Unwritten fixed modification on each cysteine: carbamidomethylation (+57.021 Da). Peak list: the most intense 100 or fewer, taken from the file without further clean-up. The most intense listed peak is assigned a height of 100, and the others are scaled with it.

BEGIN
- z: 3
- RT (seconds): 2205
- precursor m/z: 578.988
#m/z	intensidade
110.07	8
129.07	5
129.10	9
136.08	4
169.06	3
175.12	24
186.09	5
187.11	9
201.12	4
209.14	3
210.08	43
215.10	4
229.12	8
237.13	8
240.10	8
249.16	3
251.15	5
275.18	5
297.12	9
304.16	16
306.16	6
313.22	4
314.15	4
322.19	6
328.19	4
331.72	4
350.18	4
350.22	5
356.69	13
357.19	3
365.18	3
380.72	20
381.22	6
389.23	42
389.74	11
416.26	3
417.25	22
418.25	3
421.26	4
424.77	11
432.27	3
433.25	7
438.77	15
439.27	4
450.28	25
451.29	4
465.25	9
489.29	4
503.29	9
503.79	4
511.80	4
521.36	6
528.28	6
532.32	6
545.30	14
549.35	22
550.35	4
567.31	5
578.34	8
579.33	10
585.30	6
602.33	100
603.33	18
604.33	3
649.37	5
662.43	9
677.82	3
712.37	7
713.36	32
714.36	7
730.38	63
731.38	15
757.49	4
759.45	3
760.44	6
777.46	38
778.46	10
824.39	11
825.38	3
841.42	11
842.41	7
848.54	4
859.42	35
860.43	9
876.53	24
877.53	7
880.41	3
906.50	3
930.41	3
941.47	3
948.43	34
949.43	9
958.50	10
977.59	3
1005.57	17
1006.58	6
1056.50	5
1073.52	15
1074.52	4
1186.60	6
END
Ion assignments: y1 +R 175.12, y2 +E 304.16, y3 +L 417.25, y4 +Q 545.30, y5 +G 602.33, y6 +Q 730.38, y7 +E 859.42, y8 +V 958.50, y9 +D 1073.52, y10 +L 1186.60, b3 +KAI 313.22, b4 +H 450.28, b5 +V 549.35, b5++ 275.18, b6 +L 662.43, b6++ 331.72, b7 +D 777.46, b7++ 389.23, b8 +V 876.53, b8++ 438.77, b9 +E 1005.57, b9++ 503.29, y4-NH3 528.28, y5-NH3 585.30, y6-H2O 712.37, y6-NH3 713.36, y6-H2O++ 356.69, y7-H2O 841.42, y7-NH3 842.41, y8-NH3 941.47, y9-NH3 1056.50, b4-H2O 432.27, b4-NH3 433.25, b5-NH3 532.32, b7-H2O 759.45, b7-NH3 760.44, b7-NH3++ 380.72, a5 521.36, a8 848.54, int(QG) 186.09, int(DV-CO) 187.11, int(LD-CO) 201.12, int(HV-CO) 209.14, int(DV) 215.10, int(LD) 229.12, int(HV) 237.13, int(IH) 251.15, int(QGQ) 314.15, int(AIH) 322.19, int(VLD) 328.19, int(IHV) 350.22, int(AIHV) 421.26, int(HVLD) 465.25, imm H 110.07, b7-NH3++ iso1 381.22, b7++ iso1 389.74, y3 iso1 418.25, b8++ iso1 439.27, b4 iso1 451.29, b9++ iso1 503.79, b5 iso1 550.35, y5 iso1 603.33, y5 iso2 604.33, y6-NH3 iso1 714.36, y6 iso1 731.38, b7 iso1 778.46, y7 iso1 860.43, b8 iso1 877.53, b9 iso1 1006.58, y9 iso1 1074.52
Candidate peptides:
- KAIHVLDVEQGQLER	99%
Modified residues: none; Elemental formula: C75H127N23O24; Matched intensity: 79%; Bonds covered: 12 of 14; Protein's organism: Homo sapiens; Observed mass: 1733.942 Da

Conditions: The sample material stems from Homo sapiens. Ion dissociation was performed by HCD.